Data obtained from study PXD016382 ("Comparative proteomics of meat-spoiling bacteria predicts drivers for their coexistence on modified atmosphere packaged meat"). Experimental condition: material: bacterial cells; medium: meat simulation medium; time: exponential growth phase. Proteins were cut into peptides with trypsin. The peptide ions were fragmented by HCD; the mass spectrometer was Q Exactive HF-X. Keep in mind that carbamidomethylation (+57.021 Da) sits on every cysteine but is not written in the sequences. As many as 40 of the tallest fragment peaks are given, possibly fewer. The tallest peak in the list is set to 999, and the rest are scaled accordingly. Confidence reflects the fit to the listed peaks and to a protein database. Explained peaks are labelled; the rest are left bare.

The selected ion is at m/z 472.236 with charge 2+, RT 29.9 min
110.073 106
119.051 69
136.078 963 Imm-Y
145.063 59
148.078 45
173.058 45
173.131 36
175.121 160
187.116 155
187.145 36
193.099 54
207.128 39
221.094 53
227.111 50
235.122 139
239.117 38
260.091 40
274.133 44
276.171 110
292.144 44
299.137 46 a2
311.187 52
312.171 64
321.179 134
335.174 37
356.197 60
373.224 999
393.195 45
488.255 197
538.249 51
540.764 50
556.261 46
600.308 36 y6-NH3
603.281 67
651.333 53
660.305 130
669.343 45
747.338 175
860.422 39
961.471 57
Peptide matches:
- YYQGDLGK - 60%
- another sequence or form - 40%
Neutral mass: 942.457 Da